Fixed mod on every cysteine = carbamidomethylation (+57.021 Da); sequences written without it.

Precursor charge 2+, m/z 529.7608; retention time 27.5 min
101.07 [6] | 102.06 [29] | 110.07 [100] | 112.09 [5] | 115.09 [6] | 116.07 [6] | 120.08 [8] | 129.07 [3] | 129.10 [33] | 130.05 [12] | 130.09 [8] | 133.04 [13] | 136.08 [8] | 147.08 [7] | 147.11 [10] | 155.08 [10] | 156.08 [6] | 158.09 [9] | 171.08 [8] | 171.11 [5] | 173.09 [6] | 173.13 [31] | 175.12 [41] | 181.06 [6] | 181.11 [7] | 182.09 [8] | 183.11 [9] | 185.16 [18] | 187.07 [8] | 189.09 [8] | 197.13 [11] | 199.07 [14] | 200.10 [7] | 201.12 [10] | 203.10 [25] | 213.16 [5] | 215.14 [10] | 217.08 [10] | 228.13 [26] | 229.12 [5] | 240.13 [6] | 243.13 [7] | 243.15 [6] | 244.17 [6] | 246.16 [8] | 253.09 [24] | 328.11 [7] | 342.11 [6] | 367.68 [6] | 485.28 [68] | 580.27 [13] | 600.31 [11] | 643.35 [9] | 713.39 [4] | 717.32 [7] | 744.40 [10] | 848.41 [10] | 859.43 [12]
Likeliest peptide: ESEIDPAAAR
Assignment confidence: almost certain
Close rivals: n/a
Modified residues: none
Theoretical neutral mass: 1057.5040 Da
Error: +2.9 ppm
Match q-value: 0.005
Protein: DNA topoisomerase 1 (topA, P34185)
Location: 590-599
Observed mass: 1057.507 Da
Assignments: 175.12 is y1 +R, 246.16 is y2 +A, 485.28 is y5 +PAA, 243.15 is y5 2+, 600.31 is y6 +D, 713.39 is y7 +I, 217.08 is b2 +ES, 158.09 is y1-NH3, 199.07 is b2-H2O, 328.11 is b3-H2O, 102.06 is a1, 189.09 is a2, 240.13 is int PAA, 112.09 is imm(R-NH3)

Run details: The sample analysed here came from Synechococcus elongatus PCC 7942 = FACHB-805. Sample details: strain: PCC 7942; material: isolated thylakoid membranes; genotype: wild type; medium: BG11; treatment: growth light (40 µmol photons m-2 s-1); time: 14 days. Cleavage enzyme: trypsin. Instrument used: Q Exactive.